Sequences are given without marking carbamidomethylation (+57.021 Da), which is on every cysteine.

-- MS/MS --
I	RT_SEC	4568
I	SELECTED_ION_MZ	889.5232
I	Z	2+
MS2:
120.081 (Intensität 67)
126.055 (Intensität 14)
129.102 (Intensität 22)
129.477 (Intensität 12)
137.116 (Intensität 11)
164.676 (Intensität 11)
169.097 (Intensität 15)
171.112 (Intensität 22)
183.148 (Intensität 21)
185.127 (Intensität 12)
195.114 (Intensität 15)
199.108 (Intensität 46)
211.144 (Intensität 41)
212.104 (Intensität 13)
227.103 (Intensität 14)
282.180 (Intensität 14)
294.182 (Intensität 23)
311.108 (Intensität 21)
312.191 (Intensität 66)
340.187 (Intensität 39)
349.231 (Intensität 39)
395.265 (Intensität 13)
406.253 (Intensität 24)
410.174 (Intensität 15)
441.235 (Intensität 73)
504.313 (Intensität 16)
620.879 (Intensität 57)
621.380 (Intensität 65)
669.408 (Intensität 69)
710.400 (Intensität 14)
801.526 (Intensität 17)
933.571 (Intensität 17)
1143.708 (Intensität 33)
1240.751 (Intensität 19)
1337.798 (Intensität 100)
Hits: {"TPLEPPPIVVVVMGPPK[Label:13C(6)15N(2)]": 0.99}
Modifications: a heavy SILAC label on K17
Elemental formula: C78[13C]6H140N16[15N]2O21S
Monoisotopic mass: 1777.0303 Da
Matched intensity: 76%
Bonds covered: 8 of 16
Order not fixed by the main ion series: T1-P2, P7-I8, V9-M13, P15-K17
Fragment ions:
m/z 1337.798: y13
m/z 441.235: b4
m/z 669.408: y13 2+
m/z 312.191: b3
m/z 621.380: y12 2+ iso1
m/z 620.879: y12 2+
m/z 199.108: b2
m/z 211.144: internal PL
m/z 349.231: y3
m/z 340.187: internal PLE
m/z 1143.708: y11
m/z 406.253: y4
m/z 294.182: b3-H2O
m/z 171.112: a2
m/z 183.148: internal PL-CO
m/z 1240.751: y12
m/z 933.571: y9
m/z 504.313: internal PPPIV
m/z 195.114: internal PP
m/z 227.103: internal EP
m/z 137.116: y1-H2O

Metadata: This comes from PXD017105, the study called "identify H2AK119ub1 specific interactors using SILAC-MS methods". The sample was taken from Homo sapiens. Recorded for this sample: strain: HEK293T; material: nuclear extract pull-down; extract: mononucleosome pull-down, in-gel digest; bait: H2AK119ub1 mononucleosome and unmodified H2A mononucleosome mixed. Digestion enzyme: trypsin. Note that the data were acquired on Q Exactive with HCD fragmentation.